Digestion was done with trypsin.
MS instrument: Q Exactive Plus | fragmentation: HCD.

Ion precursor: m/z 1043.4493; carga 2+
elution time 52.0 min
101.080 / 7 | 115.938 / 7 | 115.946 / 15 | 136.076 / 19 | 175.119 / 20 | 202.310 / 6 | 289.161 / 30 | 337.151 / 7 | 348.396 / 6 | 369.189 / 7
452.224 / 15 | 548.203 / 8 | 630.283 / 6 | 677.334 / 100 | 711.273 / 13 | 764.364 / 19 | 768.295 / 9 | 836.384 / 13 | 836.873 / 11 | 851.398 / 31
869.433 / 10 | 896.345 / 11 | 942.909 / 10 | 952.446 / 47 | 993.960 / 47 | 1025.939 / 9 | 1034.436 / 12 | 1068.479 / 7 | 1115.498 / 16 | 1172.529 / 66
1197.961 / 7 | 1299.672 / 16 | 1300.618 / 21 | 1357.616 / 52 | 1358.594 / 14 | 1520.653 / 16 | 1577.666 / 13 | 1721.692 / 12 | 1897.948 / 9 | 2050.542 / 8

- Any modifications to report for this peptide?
  None.

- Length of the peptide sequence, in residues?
  It contains 22 residues.

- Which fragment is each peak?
  175.12: y1, 289.16: y3, 452.22: y4, 677.33: y7, 764.36: y8, 851.40: y9, 952.45: y10, 1115.50: y11, 1172.53: y12, 1357.62: y14, 942.91: y19^2, 548.20: b7-H2O, 711.27: b8-H2O, 768.30: b9-H2O, 896.35: b10-H2O, 1034.44: precursor-H2O^2, 136.08: imm(Y)

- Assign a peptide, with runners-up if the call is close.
  GGSYGSGYGQGYTSSPGAYGGR
Confidence in the match: firm